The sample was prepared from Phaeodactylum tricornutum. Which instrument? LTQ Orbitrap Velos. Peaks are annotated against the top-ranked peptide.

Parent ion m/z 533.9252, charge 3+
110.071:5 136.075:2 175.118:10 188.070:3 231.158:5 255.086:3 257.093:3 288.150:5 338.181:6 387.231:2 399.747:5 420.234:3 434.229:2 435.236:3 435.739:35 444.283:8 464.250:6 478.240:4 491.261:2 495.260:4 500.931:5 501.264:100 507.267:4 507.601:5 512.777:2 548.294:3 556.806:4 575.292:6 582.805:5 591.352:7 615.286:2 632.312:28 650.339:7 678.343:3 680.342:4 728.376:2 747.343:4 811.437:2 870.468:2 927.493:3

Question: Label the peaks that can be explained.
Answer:
ion	m/z
y1 +R	175.118
y2 +Y	338.181
b1^2 +(+304.21)-R	231.158
b4 +FFD	870.468
b4^2	435.739
b5 +G	927.493
b5^2	464.250
b6^2 +P	512.777
b7^2 +A	548.294
y4-H3PO4	478.240
y5-H3PO4	575.292
y5-H3PO4^2	288.150
y6-H3PO4	632.312
y7-H3PO4	747.343
b2-NH3	591.352
b8-H3PO4^2	582.805
prec-H3PO4^3	501.264
imm. Y	136.075

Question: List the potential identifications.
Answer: (+304.21)-RFFDGPAS(+79.97)YR [firm]

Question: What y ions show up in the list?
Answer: y1 and y2.